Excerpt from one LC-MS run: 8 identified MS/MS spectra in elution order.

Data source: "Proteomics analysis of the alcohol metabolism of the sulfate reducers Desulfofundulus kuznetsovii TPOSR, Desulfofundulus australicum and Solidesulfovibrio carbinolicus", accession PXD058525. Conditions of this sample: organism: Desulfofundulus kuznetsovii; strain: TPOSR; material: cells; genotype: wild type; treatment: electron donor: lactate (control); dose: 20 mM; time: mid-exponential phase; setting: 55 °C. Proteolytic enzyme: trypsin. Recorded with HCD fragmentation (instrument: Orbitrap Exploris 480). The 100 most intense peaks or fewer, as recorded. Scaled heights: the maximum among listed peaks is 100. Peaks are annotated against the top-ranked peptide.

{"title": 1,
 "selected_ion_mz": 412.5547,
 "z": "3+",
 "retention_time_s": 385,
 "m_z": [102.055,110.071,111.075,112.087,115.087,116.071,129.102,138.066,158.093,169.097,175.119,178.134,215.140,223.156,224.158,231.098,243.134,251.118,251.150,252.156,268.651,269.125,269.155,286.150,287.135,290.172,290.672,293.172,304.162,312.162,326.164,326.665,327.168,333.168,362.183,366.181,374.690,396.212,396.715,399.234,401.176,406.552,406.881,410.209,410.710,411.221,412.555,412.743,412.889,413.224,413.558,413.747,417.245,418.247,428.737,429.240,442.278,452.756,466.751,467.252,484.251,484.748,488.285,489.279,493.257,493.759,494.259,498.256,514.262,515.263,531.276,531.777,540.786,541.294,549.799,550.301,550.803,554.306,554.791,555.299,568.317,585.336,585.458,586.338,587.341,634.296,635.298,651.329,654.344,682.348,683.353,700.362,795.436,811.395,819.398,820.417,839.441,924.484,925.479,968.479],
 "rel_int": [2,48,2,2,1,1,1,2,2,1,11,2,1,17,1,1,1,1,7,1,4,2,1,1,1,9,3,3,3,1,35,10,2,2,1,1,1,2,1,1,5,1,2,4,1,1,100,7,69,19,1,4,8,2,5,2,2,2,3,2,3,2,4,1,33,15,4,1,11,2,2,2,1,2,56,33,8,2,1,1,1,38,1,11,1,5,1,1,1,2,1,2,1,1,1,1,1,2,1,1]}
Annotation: 412.555 -> precursor^3 | 412.889 -> precursor^3 M+1 | 549.799 -> y9^2 | 110.071 -> imm. H | 585.336 -> y5 | 326.164 -> b5^2 | 493.257 -> y8^2 | 550.301 -> y9^2 M+1 | 413.224 -> precursor^3 M+2 | 223.156 -> a2 | 493.759 -> y8^2 M+1 | 586.338 -> y5 M+1 | 175.119 -> y1 | 514.262 -> int IERD | 326.665 -> b5^2 M+1 | 550.803 -> y9^2 M+2 | 417.245 -> y3 | 251.150 -> b2 | 428.737 -> y7^2 | 634.296 -> b5-NH3 | 401.176 -> int ERD | 410.209 -> b7^2 | 488.285 -> y4 | 268.651 -> b4^2 | 494.259 -> y8^2 M+2 | 293.172 -> y5^2 | 466.751 -> b8^2 | 304.162 -> y2 | 484.251 -> y8-H2O^2 | 682.348 -> y6-H2O | 429.240 -> y7^2 M+1 | 700.362 -> y6 | 515.263 -> int IERD M+1 | 102.055 -> imm. E | 111.075 -> imm. H M+1 | 158.093 -> y1-NH3 | 531.276 -> b9^2 | 531.777 -> b9^2 M+1 | 327.168 -> b5^2 M+2 | 406.881 -> precursor-NH3^3 | 418.247 -> y3 M+1 | 112.087 -> imm. R-NH3 | 467.252 -> b8^2 M+1 | 224.158 -> a2 M+1 | 410.710 -> b7^2 M+1 | 635.298 -> b5-NH3 M+1 | 683.353 -> y6-H2O M+1 | 587.341 -> y5 M+2 | 406.552 -> precursor-H2O^3 | 243.134 -> int IE | 169.097 -> int PA | 374.690 -> b6^2 | 399.234 -> y3-H2O | 413.558 -> precursor^3 M+3 | 287.135 -> y2-NH3 | 839.441 -> y7-NH3 | 362.183 -> b3-H2O | 269.155 -> b4^2 M+1 | 286.150 -> y2-H2O | 366.181 -> b6-NH3^2 | 215.140 -> int IE-CO | 968.479 -> y8-NH3
Rank 1: HIERDPALER
Match confidence: very strong, 99%
Chemical formula: C52H86N18O17
Backbone bonds with an ion: 9 of 9

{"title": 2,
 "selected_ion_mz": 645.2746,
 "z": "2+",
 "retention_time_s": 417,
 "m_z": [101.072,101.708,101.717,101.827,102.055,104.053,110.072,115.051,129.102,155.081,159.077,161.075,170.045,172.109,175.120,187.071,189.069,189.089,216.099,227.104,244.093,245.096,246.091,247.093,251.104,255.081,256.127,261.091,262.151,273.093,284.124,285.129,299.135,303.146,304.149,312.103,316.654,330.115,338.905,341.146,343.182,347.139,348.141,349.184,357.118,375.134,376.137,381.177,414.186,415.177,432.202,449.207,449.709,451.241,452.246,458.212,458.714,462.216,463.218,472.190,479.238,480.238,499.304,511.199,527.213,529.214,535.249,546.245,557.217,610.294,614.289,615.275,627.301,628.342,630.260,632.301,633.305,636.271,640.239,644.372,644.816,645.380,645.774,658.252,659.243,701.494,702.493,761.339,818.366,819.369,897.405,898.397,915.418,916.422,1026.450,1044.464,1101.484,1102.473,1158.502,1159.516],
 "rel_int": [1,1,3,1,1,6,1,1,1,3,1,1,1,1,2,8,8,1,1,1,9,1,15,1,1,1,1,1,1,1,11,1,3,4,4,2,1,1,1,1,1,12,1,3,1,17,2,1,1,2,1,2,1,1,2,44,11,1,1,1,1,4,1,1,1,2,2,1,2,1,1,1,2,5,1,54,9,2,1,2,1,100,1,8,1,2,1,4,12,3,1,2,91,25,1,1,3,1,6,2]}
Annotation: 915.418 -> y9 | 632.301 -> y6 | 458.212 -> y9^2 | 916.422 -> y9 M+1 | 375.134 -> b4 | 246.091 -> b3 | 818.366 -> y8 | 347.139 -> a4 | 284.124 -> int GEP | 458.714 -> y9^2 M+1 | 244.093 -> int GGE | 633.305 -> y6 M+1 | 658.252 -> b7 | 189.069 -> b2 | 187.071 -> int GE | 104.053 -> imm. M | 1158.502 -> y12 | 761.339 -> y7 | 349.184 -> y3 | 1101.484 -> y11 | 155.081 -> int PG | 819.369 -> y8 M+1 | 376.137 -> b4 M+1 | 636.271 -> precursor-H2O^2 | 529.214 -> b6 | 449.207 -> y9-H2O^2 | 535.249 -> y5 | 898.397 -> y9-NH3 | 175.120 -> y1 | 897.405 -> y9-H2O | 316.654 -> y6^2 | 640.239 -> b7-H2O | 341.146 -> int GGEP | 511.199 -> b6-H2O | 102.055 -> imm. E | 630.260 -> a7 | 115.051 -> int GG | 348.141 -> a4 M+1 | 161.075 -> a2 | 159.077 -> int GE-CO | 247.093 -> b3 M+1 | 472.190 -> b5 | 381.177 -> y7^2 | 615.275 -> y6-NH3 | 1044.464 -> y10 | 227.104 -> int EP | 1026.450 -> y10-H2O | 262.151 -> y2 | 614.289 -> y6-H2O | 245.096 -> int GGE M+1 | 449.709 -> y9-H2O^2 M+1 | 285.129 -> int GEP M+1
Rank 1: MGGEPGEPGESSR
Match confidence: very strong, 99%
Chemical formula: C50H80N16O22S
Backbone bonds with an ion: 11 of 12

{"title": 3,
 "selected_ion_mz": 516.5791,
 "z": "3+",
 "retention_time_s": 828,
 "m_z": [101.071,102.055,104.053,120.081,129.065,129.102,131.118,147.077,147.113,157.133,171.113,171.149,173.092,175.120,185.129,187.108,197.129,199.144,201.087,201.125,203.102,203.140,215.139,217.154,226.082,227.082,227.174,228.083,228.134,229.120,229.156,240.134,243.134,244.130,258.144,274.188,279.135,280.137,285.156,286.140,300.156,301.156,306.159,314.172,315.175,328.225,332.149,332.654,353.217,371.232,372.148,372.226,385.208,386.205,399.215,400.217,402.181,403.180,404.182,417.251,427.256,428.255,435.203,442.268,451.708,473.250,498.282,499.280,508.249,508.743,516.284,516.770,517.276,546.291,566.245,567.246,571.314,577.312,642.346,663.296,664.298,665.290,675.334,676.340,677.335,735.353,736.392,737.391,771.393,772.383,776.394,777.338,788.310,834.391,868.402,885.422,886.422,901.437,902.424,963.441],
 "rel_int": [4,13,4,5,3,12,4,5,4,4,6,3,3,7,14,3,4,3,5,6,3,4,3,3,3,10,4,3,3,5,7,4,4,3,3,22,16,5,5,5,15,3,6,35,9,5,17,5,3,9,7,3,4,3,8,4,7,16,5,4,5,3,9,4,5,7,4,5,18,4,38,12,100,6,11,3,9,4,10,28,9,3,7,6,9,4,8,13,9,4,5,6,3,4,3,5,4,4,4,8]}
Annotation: 314.172 -> int EIA | 663.296 -> y5 | 332.149 -> y5^2 | 102.055 -> imm. E | 566.245 -> y4 | 642.346 -> b6 | 371.232 -> b3 | 315.175 -> int EIA M+1 | 664.298 -> y5 M+1 | 771.393 -> b7 | 571.314 -> b5 | 435.203 -> y3 | 175.120 -> y1 | 306.159 -> y2 | 777.338 -> y6 | 885.422 -> b8 | 332.654 -> y5^2 M+1 | 442.268 -> b4 | 240.134 -> b2-H2O | 385.208 -> int IAEA | 104.053 -> imm. M | 886.422 -> b8 M+1 | 353.217 -> b3-H2O | 567.246 -> y4 M+1 | 386.205 -> b7^2 | 258.144 -> b2 | 868.402 -> b8-NH3
Rank 1: KEIAEAENPMEMR
Match confidence: very strong, 99%
Chemical formula: C63H106N18O23S2
Backbone bonds with an ion: 11 of 12

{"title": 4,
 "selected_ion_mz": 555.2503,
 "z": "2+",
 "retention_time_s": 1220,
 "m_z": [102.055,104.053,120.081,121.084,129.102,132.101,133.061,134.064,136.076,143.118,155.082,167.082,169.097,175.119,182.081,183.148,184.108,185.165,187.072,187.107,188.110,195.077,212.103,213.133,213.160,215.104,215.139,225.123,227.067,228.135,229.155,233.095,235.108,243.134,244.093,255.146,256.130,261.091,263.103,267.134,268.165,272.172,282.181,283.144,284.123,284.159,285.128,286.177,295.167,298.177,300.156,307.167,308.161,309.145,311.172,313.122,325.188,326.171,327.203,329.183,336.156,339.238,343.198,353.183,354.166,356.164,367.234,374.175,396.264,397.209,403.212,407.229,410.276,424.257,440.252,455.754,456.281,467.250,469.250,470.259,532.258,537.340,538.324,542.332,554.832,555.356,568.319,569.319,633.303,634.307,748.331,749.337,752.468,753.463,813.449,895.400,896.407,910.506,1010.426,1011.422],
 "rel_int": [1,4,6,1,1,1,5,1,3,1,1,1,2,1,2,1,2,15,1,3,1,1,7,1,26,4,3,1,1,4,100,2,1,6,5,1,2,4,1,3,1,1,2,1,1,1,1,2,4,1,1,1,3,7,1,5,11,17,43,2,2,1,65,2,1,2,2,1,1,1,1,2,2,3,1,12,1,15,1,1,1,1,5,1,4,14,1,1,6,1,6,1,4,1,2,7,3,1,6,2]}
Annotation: 895.400 -> y7 | 633.303 -> y5 | 748.331 -> y6 | 120.081 -> imm. F | 1010.426 -> y8 | 104.053 -> imm. M | 215.104 -> b2 | 187.107 -> a2 | 896.407 -> y7 M+1 | 1011.422 -> y8 M+1 | 403.212 -> y3 | 634.307 -> y5 M+1 | 272.172 -> y2 | 749.337 -> y6 M+1 | 532.258 -> y4 | 255.146 -> y2-NH3 | 102.055 -> imm. E | 188.110 -> a2 M+1 | 175.119 -> y1 | 121.084 -> imm. F M+1
Rank 1: VDFDTEMPR
Match confidence: strong, 90%
Chemical formula: C47H72N12O17S
Backbone bonds with an ion: 8 of 8

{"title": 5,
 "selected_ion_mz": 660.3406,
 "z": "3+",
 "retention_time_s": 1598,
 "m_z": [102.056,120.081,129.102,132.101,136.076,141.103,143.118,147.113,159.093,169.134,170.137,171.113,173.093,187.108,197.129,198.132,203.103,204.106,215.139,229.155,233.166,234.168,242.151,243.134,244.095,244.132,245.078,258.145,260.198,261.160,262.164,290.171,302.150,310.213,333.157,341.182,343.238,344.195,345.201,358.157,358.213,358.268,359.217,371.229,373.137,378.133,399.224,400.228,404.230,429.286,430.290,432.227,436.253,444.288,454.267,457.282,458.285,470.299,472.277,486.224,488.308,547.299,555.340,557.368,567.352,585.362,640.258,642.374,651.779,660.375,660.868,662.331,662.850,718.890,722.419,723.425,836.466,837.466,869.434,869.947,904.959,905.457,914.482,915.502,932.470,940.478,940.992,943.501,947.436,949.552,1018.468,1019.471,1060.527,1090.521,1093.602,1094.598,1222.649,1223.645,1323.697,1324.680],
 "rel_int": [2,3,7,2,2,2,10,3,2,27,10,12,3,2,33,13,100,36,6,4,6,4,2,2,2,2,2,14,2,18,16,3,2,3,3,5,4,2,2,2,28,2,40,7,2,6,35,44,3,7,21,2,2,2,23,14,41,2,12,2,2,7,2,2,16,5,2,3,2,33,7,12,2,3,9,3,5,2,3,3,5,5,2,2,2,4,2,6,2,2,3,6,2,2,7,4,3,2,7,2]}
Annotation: 171.113 -> b2 | 143.118 -> a2 | 722.419 -> y6 | 1093.602 -> y10 | 547.299 -> y10^2 | 1323.697 -> y12 | 129.102 -> y1-H2O | 905.457 -> y17^2 M+1 | 904.959 -> y17^2 | 836.466 -> y7 | 940.478 -> y18^2 | 1094.598 -> y10 M+1 | 869.434 -> y16^2 | 1222.649 -> y11 | 723.425 -> y6 M+1 | 147.113 -> y1 | 718.890 -> y13^2 | 1223.645 -> y11 M+1 | 260.198 -> y2 | 488.308 -> y4 | 837.466 -> y7 M+1 | 949.552 -> y8 | 470.299 -> y4-H2O | 102.056 -> imm. E | 242.151 -> b3
Rank 1: VAAGDELTEGSINPHDLLK
Match confidence: strong, 85%
Chemical formula: C85H139N23O31
Backbone bonds with an ion: 13 of 18

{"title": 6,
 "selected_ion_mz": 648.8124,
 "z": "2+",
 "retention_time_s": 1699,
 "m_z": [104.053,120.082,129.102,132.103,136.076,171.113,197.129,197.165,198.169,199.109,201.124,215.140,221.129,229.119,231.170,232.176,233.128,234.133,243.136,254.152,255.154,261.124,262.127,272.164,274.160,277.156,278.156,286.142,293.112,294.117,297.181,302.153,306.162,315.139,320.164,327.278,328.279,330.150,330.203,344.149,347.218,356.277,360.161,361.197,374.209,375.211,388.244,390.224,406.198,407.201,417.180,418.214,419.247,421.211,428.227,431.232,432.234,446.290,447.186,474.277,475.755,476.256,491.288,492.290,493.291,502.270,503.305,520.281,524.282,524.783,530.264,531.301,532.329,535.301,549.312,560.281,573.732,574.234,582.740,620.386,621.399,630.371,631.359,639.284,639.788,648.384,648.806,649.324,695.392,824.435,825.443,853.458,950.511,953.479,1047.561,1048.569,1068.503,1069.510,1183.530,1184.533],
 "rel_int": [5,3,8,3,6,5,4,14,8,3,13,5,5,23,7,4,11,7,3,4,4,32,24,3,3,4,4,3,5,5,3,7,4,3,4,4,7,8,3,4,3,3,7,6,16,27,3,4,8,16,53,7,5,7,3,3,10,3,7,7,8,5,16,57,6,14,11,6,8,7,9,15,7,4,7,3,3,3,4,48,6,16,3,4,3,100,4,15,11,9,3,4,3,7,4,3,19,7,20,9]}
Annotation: 229.119 -> b2 | 1183.530 -> y9 | 1068.503 -> y8 | 201.124 -> a2 | 695.392 -> y5 | 1184.533 -> y9 M+1 | 824.435 -> y6 | 953.479 -> y7 | 532.329 -> y4 | 1069.510 -> y8 M+1 | 136.076 -> imm. Y | 104.053 -> imm. M | 419.247 -> y3 | 306.162 -> y2 | 344.149 -> b3 | 825.443 -> y6 M+1
Rank 1: IDDEEYLIMR
Match confidence: very strong, 99%
Chemical formula: C56H89N13O20S
Backbone bonds with an ion: 8 of 9

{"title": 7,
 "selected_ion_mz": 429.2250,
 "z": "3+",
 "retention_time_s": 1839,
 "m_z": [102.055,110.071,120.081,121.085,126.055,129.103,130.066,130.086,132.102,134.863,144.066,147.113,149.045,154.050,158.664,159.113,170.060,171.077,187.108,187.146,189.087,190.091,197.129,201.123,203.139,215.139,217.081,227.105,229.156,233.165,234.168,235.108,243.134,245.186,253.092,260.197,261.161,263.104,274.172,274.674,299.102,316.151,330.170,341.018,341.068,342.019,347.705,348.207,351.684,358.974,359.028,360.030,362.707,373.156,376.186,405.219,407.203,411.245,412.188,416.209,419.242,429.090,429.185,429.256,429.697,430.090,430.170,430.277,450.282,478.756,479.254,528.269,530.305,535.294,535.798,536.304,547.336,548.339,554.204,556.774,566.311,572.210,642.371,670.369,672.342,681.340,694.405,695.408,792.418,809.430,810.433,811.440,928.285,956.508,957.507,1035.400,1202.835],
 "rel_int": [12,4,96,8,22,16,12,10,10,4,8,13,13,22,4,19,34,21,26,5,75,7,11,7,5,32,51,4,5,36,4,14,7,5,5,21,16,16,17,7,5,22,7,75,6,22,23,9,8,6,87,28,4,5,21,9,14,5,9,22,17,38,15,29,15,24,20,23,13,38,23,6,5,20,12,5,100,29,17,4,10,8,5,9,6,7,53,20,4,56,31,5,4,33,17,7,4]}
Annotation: 547.336 -> y4 | 120.081 -> imm. F | 189.087 -> a2 | 809.430 -> y6 | 694.405 -> y5 | 217.081 -> b2 | 478.756 -> y7^2 | 233.165 -> int IF-CO | 956.508 -> y7 | 215.139 -> int EI-CO | 810.433 -> y6 M+1 | 548.339 -> y4 M+1 | 479.254 -> y7^2 M+1 | 347.705 -> y5^2 | 376.186 -> int IFD | 535.294 -> y8^2 | 695.408 -> y5 M+1 | 274.172 -> y4^2 | 957.507 -> y7 M+1 | 263.104 -> int FD | 261.161 -> int IF | 129.103 -> y1-H2O | 235.108 -> int FD-CO | 450.282 -> y3 | 147.113 -> y1 | 535.798 -> y8^2 M+1 | 102.055 -> imm. E | 130.086 -> y1-NH3 | 348.207 -> y5^2 M+1 | 405.219 -> y6^2 | 121.085 -> imm. F M+1 | 274.674 -> y4^2 M+1 | 330.170 -> b3 | 243.134 -> int EI | 190.091 -> a2 M+1 | 811.440 -> y6 M+2 | 536.304 -> y8^2 M+2 | 530.305 -> y4-NH3 | 234.168 -> int IF-CO M+1 | 792.418 -> y6-NH3
Rank 1: SEIFDFPFRK
Match confidence: very strong, 99%
Chemical formula: C62H88N14O16
Backbone bonds with an ion: 7 of 9

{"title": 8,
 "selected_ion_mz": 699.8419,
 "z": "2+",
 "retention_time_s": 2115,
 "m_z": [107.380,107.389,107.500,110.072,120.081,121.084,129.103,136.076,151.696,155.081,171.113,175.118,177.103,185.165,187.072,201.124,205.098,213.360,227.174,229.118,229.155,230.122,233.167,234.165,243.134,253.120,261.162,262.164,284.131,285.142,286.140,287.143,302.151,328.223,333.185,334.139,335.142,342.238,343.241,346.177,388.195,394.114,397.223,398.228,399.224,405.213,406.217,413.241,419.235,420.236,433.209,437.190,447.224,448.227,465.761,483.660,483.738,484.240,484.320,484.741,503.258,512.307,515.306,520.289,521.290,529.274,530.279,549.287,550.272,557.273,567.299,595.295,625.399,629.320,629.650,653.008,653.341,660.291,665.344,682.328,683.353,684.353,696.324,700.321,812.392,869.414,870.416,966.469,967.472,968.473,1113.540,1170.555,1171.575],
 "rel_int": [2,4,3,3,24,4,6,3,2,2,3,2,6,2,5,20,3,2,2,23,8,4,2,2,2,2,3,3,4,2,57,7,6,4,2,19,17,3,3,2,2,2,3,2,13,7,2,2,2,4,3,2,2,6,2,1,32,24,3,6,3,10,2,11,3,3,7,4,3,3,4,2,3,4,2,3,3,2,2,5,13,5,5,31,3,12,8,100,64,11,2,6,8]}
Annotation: 966.469 -> y8 | 967.472 -> y8 M+1 | 286.140 -> b3 | 483.738 -> y8^2 | 484.240 -> y8^2 M+1 | 120.081 -> imm. F | 229.118 -> b2 | 201.124 -> a2 | 683.353 -> y5 | 869.414 -> y7 | 520.289 -> y4 | 968.473 -> y8 M+2 | 870.416 -> y7 M+1 | 287.143 -> b3 M+1 | 405.213 -> a4 | 302.151 -> int GFP | 484.741 -> y8^2 M+2 | 1170.555 -> y10 | 177.103 -> int GF-CO | 187.072 -> int GE | 684.353 -> y5 M+1 | 121.084 -> imm. F M+1 | 230.122 -> b2 M+1 | 503.258 -> y4-NH3 | 812.392 -> y6 | 557.273 -> y9^2 | 521.290 -> y4 M+1 | 205.098 -> int GF | 136.076 -> imm. Y | 433.209 -> b4 | 171.113 -> int LG | 406.217 -> a4 M+1 | 665.344 -> y5-H2O | 175.118 -> y1 | 346.177 -> int PFT | 1113.540 -> y9 | 155.081 -> int PG
Rank 1: DLGFPGEYPFTR
Match confidence: very strong, 99%
Chemical formula: C66H91N15O19
Backbone bonds with an ion: 8 of 11